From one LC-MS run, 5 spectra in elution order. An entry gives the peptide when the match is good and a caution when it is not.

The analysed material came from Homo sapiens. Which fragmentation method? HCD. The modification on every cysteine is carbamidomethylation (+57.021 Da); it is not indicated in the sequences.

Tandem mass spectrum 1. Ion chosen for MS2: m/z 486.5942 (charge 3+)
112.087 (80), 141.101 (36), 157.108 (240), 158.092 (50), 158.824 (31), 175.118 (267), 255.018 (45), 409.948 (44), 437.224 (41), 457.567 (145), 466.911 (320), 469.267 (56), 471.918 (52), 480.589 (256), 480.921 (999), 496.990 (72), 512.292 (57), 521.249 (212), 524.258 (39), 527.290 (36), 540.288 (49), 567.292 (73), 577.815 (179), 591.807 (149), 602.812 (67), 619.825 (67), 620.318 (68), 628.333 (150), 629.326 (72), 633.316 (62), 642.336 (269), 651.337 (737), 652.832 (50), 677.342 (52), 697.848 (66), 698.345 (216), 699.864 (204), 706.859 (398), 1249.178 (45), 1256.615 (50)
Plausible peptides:
#1 RM[+15.9949]YYPPFRRR - weak
Fragment ions: 112.087 R-NH3 immonium | 157.108 y1-H2O | 158.092 y1-NH3 | 175.118 y1 | 480.589 p-H2O^3 | 480.921 p-NH3^3 | 577.815 y8^2 | 633.316 b9-H2O^2 | 642.336 b9^2 | 651.337 y9^2

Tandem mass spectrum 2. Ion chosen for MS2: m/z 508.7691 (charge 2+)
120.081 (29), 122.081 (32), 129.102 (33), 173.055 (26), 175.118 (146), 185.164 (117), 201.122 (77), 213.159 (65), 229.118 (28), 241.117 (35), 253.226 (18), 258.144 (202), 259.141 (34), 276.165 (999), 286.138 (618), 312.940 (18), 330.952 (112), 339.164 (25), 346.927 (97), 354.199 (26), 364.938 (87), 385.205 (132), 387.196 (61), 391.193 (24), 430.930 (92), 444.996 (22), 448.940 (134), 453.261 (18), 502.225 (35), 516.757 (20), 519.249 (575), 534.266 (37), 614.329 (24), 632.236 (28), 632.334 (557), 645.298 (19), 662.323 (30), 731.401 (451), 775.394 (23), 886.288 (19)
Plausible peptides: unknown

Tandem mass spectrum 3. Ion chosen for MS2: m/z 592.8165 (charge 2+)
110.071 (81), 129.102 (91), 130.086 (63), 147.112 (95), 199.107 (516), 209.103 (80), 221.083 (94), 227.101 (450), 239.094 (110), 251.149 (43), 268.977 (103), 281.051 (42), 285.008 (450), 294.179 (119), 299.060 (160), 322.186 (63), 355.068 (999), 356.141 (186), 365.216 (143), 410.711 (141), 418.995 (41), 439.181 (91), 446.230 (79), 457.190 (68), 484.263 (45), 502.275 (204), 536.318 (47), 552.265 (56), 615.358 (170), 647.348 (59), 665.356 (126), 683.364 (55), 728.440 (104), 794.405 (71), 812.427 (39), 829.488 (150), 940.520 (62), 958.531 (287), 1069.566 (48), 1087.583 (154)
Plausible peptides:
#1 PEETILHAFK - very strong
Mods: none | Share of listed intensity explained: 57% | Organism: Homo sapiens
Fragment ions: 110.071 H immonium | 129.102 y1-H2O | 130.086 y1-NH3 | 147.112 y1 | 199.107 a2 | 209.103 int HA | 227.101 b2 | 251.149 int LH | 294.179 y2 | 322.186 int LHA | 356.141 b3 | 365.216 y3 | 410.711 b7^2 | 439.181 b4-H2O | 446.230 b8^2 | 457.190 b4 | 484.263 y4-H2O | 502.275 y4 | 552.265 b5-H2O | 615.358 y5 | 728.440 y6 | 829.488 y7 | 940.520 y8-H2O | 958.531 y8 | 1069.566 y9-H2O

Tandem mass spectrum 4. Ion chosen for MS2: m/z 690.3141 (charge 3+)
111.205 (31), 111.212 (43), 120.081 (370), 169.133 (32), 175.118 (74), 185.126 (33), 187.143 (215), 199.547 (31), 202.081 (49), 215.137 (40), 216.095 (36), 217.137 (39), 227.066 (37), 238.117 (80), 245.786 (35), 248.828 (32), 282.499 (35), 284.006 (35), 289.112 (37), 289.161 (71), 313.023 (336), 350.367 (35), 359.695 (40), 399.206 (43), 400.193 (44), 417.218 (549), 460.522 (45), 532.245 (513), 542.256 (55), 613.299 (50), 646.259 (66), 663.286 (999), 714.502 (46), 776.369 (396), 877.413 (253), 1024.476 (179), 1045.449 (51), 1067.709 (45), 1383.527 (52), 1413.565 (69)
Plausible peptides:
#1 GSSNSPASASQAFTIMDQNR - strong
Mods: none | Share of listed intensity explained: 77% | Organism: Homo sapiens
Fragment ions: 120.081 F immonium | 175.118 y1 | 187.143 int TI-CO | 202.081 int SN | 215.137 int TI | 216.095 int SQ | 289.112 int SSN | 289.161 y2 | 399.206 y3-H2O | 400.193 y3-NH3 | 417.218 y3 | 532.245 y4 | 542.256 int PASASQ | 646.259 y5-NH3 | 663.286 y5 | 776.369 y6 | 877.413 y7 | 1024.476 y8 | 1045.449 b12

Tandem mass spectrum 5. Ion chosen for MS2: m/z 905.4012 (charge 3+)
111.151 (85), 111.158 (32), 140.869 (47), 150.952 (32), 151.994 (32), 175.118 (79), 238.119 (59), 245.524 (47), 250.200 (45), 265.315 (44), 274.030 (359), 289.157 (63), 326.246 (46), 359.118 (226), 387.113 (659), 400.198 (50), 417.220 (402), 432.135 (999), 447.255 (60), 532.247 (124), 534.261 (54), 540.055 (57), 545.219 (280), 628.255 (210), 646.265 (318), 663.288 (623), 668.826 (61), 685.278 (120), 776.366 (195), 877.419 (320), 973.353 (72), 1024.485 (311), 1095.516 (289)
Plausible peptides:
#1 [+43.0058]-N[+0.9840]LCLTGSSNSPASASQAFTIMDQNR - weak
#2 [+43.0058]-NLCLTGSSN[+0.9840]SPASASQAFTIMDQNR - very weak
#3 [+43.0058]-NLCLTGSSNSPASASQ[+0.9840]AFTIMDQNR - very weak
Positional isomers that this scan does not fully resolve.
Organism: Homo sapiens
Fragment ions (best match): 175.118 y1 | 289.157 y2 | 400.198 y3-NH3 | 417.220 y3 | 532.247 y4 | 646.265 y5-NH3 | 663.288 y5 | 776.366 y6 | 877.419 y7 | 1024.485 y8 | 1095.516 y9